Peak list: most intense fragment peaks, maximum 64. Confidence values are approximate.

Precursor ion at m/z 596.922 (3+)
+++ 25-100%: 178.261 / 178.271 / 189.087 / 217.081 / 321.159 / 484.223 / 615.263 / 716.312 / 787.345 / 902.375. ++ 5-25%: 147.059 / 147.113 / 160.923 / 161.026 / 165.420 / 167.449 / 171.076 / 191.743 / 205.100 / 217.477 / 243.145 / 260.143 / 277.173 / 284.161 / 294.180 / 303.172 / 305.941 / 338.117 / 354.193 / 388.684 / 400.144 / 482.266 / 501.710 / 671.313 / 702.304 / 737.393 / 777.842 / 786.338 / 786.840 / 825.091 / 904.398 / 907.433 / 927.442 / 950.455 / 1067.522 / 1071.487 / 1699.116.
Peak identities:
* 716.312 = y5
* 217.081 = b2
* 321.159 = y2
* 484.223 = y3
* 615.263 = y4
* 189.087 = a2
* 902.375 = y7
* 787.345 = y6
* 786.840 = y13^2+
* 147.113 = y1
* 777.842 = y13-18^2+
* 501.710 = b9^2+
* 338.117 = int(YC(+71.04))
* 702.304 = b6
* 243.145 = int(NK)
Interpretation: SENKNEGQDATMYC(+71.04)K
Confidence: 90%
Competing matches: none
Modifications: propionamide on C14; Monoisotopic mass: 1787.7454 Da; Explained intensity: 53%; Backbone bonds with an ion: 9 of 14; From protein: Neuroplastin (NPTN, A0A096NMN6); Measured neutral mass: 1787.744 Da; Order not shown by the fragments: S1-E2, N3-E6, G7-Q8

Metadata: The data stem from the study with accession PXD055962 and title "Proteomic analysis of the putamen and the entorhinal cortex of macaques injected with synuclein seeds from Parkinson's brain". The sample: organism: Papio (baboon). Proteins were cut into peptides with trypsin. MS/MS on Orbitrap Fusion Lumos, fragmentation by HCD.